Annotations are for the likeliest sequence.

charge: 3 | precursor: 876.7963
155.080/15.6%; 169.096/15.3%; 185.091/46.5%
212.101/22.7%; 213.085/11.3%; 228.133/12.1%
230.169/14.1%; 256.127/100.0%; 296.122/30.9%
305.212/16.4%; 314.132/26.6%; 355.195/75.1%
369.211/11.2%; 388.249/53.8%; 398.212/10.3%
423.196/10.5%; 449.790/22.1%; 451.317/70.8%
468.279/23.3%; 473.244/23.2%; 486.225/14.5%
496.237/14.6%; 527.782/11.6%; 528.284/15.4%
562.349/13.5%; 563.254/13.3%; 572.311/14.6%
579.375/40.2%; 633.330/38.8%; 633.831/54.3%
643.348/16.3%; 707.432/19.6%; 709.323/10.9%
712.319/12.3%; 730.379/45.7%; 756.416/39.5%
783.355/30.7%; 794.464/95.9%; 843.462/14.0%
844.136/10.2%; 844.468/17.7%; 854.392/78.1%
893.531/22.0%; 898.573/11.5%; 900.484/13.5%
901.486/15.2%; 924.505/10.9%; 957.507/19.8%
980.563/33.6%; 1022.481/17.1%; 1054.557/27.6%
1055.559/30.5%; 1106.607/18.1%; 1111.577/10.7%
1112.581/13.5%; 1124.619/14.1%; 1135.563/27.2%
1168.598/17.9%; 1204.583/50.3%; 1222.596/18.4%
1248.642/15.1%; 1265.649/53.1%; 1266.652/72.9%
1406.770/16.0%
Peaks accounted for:
- int(PDT-H2O), 296.122
- whole tag, 305.212
- int(PDT), 314.132
- int(PALS), 369.211
- y1, 451.317
- b1, 486.225
- y2-NH3, 562.349
- y2, 579.375
- y3, 707.432
- b3, 712.319
- b5-H3PO4, 756.416
- b4, 783.355
- y4, 794.464
- p-H3PO4+++, 844.136
- p-H3PO4+++ 13C, 844.468
- b5, 854.392
- y5, 893.531
- b7-H3PO4, 924.505
- y6, 980.563
- b7, 1022.481
- b9-H3PO4, 1124.619
- b8, 1135.563
- b9-H2O, 1204.583
- b9, 1222.596
- y10, 1406.770
Call: [TMTpro]-T[Phospho]PEAAPALSPDTLSVSQQK[TMTpro] [secure]
Modified residues: a TMTpro tag on the N-terminus, phosphorylation on T1 and a TMTpro tag on K19; Chemical formula: C99[13C]14H189N24[15N]4O40P; Precursor error: -1.3 ppm; Intensity explained: 42%; Cleavages seen: 13 of 18; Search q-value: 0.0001; Stretches of unproven order: P2-E3, P6-A7, P10-L13

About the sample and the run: TMT-labelled peptides enriched for phosphopeptides (pS/pT/pY), fractionated, analysed by LC-MS with a 180 min gradient. Experimental condition: fraction: 7. Proteolytic enzyme: trypsin. For these spectra the fragmentation method was HCD.